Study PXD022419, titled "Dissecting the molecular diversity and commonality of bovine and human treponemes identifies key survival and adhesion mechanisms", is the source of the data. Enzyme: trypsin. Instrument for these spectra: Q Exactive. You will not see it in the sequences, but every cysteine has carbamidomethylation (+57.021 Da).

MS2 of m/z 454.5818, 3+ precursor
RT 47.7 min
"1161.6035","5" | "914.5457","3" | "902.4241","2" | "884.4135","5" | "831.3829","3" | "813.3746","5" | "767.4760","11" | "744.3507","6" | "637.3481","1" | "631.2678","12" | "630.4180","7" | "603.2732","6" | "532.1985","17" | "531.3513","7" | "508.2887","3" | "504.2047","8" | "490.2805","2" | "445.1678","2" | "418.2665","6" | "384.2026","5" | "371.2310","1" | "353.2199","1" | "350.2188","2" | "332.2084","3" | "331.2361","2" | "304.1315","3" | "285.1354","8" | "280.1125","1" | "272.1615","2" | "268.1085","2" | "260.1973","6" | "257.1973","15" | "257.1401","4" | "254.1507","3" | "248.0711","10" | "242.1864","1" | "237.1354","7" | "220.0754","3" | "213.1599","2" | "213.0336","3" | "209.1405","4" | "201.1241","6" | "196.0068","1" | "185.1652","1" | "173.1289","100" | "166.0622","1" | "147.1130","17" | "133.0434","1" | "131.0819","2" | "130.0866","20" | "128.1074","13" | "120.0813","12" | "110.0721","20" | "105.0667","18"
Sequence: SISCFHVISALK
Confidence in the match: confident
PTMs: only the fixed ones
Share of listed intensity explained: 74%
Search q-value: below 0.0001
Neutral mass: 1360.724 Da
Residues whose order the peaks leave open: S1-I2, S3-C4
Annotated peaks:
"1161.6035","5" "y10" | "914.5457","3" "y8" | "902.4241","2" "?" | "884.4135","5" "?" | "831.3829","3" "b7" | "813.3746","5" "b7-H2O" | "767.4760","11" "y7" | "744.3507","6" "?" | "637.3481","1" "?" | "631.2678","12" "?" | "630.4180","7" "y6" | "603.2732","6" "?" | "532.1985","17" "internal SCFH" | "531.3513","7" "y5" | "508.2887","3" "?" | "504.2047","8" "?" | "490.2805","2" "?" | "445.1678","2" "internal CFH" | "418.2665","6" "y4" | "384.2026","5" "internal FHV" | "371.2310","1" "internal VISA" | "353.2199","1" "?" | "350.2188","2" "internal HVI" | "332.2084","3" "?" | "331.2361","2" "y3" | "304.1315","3" "?" | "285.1354","8" "internal FH" | "280.1125","1" "?" | "272.1615","2" "internal ISA" | "268.1085","2" "?" | "260.1973","6" "y2" | "257.1973","15" "?" | "257.1401","4" "internal FH-CO" | "254.1507","3" "internal ISA-H2O" | "248.0711","10" "internal SC" | "242.1864","1" "y2-H2O" | "237.1354","7" "internal HV" | "220.0754","3" "internal SC-CO" | "213.1599","2" "internal VI" | "213.0336","3" "?" | "209.1405","4" "internal HV-CO" | "201.1241","6" "b2" | "196.0068","1" "?" | "185.1652","1" "internal VI-CO" | "173.1289","100" "a2" | "166.0622","1" "?" | "147.1130","17" "y1" | "133.0434","1" "C(cam) immonium" | "131.0819","2" "?" | "130.0866","20" "y1-NH3" | "128.1074","13" "?" | "120.0813","12" "F immonium" | "110.0721","20" "H immonium" | "105.0667","18" "?"